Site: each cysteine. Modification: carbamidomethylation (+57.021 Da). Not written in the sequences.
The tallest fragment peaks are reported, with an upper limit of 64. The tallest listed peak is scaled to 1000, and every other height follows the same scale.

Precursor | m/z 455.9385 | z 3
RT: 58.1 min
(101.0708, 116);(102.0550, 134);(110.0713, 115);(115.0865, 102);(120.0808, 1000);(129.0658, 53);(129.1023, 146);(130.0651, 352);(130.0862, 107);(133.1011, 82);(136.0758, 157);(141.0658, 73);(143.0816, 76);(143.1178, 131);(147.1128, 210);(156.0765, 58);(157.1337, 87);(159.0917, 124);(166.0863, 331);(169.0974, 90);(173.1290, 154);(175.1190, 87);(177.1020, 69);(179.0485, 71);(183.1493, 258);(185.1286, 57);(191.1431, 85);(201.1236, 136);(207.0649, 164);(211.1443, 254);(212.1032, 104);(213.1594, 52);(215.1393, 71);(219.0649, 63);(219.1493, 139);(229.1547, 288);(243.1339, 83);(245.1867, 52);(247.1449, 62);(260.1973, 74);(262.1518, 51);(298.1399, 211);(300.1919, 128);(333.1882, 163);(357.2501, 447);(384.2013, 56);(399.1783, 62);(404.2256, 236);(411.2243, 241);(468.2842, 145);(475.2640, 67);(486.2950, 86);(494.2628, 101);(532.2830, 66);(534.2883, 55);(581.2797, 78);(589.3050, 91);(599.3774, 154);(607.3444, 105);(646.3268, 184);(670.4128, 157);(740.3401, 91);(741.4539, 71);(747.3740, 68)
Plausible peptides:
#1 IPAELTAALEPIK	0.95
Chemical formula: C63H108N14O19
Monoisotopic mass: 1364.7915 Da
Explained intensity: 33%
Neutral mass: 1364.794 Da
Order taken from the database: I1-P2, A3-E4, L5-T6
Peak annotations: y3 at 357.25 | a2 at 183.15 | b2 at 211.14 | b4 at 411.22 | internal PAE at 298.14 | y1 at 147.11 | y6 at 670.41 | y5 at 599.38 | y1-H2O at 129.10 | y4-H2O at 468.28 | immonium E at 102.06 | y5++ at 300.19 | y1-NH3 at 130.09 | b6-H2O at 607.34 | y4 at 486.30 | y2 at 260.20 | y7 at 741.45

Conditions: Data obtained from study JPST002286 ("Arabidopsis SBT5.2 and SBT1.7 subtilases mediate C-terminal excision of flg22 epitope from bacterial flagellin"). The sample: organism: Arabidopsis thaliana; strain: Columbia; material: leaf apoplastic fluid; genotype: wild type; extract: Lys-C/trypsin digest. Protease used: trypsin. The instrument was Q Exactive, and the fragmentation method was HCD.